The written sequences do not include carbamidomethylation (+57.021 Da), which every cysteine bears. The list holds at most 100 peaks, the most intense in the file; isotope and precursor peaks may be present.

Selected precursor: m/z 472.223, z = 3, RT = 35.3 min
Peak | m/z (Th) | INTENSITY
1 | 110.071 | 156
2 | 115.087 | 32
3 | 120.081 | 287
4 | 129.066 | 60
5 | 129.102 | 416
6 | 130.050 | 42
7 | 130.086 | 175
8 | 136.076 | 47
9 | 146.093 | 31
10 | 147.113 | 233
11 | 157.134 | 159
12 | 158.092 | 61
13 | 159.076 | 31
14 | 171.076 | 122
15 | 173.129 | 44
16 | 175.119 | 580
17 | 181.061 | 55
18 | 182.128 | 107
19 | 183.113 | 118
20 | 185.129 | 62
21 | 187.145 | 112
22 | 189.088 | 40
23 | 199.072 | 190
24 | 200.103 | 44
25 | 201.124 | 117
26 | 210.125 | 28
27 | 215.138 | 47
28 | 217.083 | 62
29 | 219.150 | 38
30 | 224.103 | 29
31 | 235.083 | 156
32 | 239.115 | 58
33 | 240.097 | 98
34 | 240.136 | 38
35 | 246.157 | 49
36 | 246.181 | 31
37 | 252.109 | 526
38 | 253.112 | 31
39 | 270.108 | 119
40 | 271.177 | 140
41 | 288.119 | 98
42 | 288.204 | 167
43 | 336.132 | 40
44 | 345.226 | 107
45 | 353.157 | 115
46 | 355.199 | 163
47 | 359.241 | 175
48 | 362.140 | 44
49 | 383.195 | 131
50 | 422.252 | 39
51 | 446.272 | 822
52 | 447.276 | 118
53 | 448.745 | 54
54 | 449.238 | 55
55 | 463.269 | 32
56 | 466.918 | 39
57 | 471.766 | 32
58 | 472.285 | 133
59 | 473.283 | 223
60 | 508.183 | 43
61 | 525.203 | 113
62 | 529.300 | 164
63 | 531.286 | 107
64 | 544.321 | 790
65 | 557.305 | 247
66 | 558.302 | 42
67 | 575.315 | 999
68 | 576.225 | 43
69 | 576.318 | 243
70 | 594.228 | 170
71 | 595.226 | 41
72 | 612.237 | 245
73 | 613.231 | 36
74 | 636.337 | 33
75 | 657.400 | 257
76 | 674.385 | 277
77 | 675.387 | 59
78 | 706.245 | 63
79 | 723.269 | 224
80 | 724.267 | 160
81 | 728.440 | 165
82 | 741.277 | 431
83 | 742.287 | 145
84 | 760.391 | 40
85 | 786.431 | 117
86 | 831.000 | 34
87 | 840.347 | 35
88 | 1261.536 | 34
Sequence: NHTGDSEVESALR
Posterior probability: 0.99
Formula: C56H91N19O24
Intensity explained: 58%
Cleavages seen: 10 of 12
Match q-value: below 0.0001
Order taken from the database: N1-H2, G4-D5
Fragment assignments:
mz,ion
575.32,y5
446.27,y4
175.12,y1
252.11,b2
741.28,b7
674.39,y6
557.31,y5-H2O
612.24,b6
576.32,y5 isotope
723.27,b7-H2O
199.07,int SE-H2O
359.24,y3
594.23,b6-H2O
288.20,y2
724.27,b7-H2O isotope
157.13,int AL-CO
235.08,b2-NH3
110.07,imm(H)
742.29,b7 isotope
271.18,y2-NH3
270.11,int ESA-H2O
447.28,y4 isotope
353.16,b3
525.20,b5
288.12,int ESA
217.08,int SE
185.13,int AL
158.09,y1-NH3
675.39,y6 isotope
239.12,int HT
362.14,b7-H2O++
508.18,b5-NH3
595.23,b6-H2O isotope
336.13,b3-NH3
189.09,int SE-CO
840.35,b8
253.11,b2 isotope
159.08,int TG

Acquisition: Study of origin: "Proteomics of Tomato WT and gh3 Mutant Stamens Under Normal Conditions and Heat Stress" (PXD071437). The sample material stems from Solanum lycopersicum. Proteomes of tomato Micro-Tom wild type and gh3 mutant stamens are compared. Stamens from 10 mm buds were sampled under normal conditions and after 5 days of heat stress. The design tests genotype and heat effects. Digestion was done with trypsin. Acquired on Q Exactive.